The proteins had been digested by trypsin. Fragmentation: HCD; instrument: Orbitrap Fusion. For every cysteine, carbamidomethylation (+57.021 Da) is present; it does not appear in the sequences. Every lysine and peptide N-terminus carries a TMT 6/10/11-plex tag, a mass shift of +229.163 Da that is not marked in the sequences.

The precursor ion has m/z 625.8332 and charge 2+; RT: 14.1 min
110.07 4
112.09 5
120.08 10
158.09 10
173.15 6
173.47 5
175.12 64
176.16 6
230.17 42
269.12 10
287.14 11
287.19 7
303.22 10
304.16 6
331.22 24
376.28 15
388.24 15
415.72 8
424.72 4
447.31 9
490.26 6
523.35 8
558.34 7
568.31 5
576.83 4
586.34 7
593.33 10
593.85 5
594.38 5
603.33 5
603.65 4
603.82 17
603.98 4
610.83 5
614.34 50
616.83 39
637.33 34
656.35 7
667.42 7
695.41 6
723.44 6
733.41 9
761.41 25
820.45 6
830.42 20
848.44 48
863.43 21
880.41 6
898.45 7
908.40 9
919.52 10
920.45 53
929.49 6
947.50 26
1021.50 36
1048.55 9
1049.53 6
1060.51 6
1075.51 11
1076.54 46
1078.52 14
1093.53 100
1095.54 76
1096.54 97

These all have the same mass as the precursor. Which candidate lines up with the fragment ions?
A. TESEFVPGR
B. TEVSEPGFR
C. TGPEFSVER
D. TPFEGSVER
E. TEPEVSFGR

Candidate C: TGPEFSVER. The counts of b and y ions that match are 4 for A, 5 for B, 13 for C, 9 for D and 4 for E.

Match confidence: 0.99
What each peak is: y1 = 175.12; y2 = 304.16; y4 = 490.26; y5 = 637.33; y7 = 863.43; y8 = 920.45; b1 = 331.22; b2 = 388.24; b4 = 614.34; b5 = 761.41; b6 = 848.44; b7 = 947.50; b8 = 1076.54; y1-NH3 = 158.09; y2-NH3 = 287.14; b6-H2O = 830.42; b7-H2O = 929.49; a1 = 303.22; a4 = 586.34; a5 = 733.41; a7 = 919.52; a8 = 1048.55; precursor-H2O++ = 616.83; imm R-NH3 = 112.09; imm F = 120.08; cleaved tag = 230.17